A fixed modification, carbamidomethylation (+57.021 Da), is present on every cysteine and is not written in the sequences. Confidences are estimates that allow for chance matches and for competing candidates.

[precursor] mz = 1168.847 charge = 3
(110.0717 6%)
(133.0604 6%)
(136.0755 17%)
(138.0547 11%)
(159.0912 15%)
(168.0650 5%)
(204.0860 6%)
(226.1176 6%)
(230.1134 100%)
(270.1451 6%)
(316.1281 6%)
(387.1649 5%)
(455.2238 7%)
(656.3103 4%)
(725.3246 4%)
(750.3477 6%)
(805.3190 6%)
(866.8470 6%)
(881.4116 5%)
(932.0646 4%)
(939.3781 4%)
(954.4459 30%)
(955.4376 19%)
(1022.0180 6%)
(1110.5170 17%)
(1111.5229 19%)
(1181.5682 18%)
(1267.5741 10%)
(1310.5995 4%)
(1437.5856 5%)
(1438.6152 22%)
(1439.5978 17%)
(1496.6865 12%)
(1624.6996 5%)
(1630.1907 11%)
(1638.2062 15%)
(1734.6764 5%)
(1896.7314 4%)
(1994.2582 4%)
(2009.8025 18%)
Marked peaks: 133.06 y1 +N; 230.11 y2 +P; 455.22 y4 +PQ; 750.35 y7 +AHS; 954.45 y9 +GF; 1110.52 y11 +GV; 1181.57 y12 +A; 1310.60 y13 +E; 1496.69 y14 +W; 805.32 b8; 866.85 b16++; 1638.21 b30++; 270.15 b3-H2O; 939.38 b17-H2O++; 226.12 int PQ; 316.13 int WE; 387.16 int WEA; 110.07 immonium H; 136.08 immonium Y; 159.09 immonium W; 1111.52 y11 iso1
Best hit: STVDSAEDVHSLDSCEYIWEAGVGFAHSPQPN
Confidence in the match: 90%
Formula: C151H218N40O55S; Share of listed intensity explained: 65%; Protein: Protein HID1 (HID1, Q8IV36); Measured neutral mass: 3503.519 Da; Residues whose order the peaks leave open: S1-D8, V9-E16, Y17-I18, G22-V23, G24-F25, A26-S28, P29-Q30

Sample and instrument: Taxon: Homo sapiens. Conditions of this sample: fraction: 04. Fragmentation = HCD.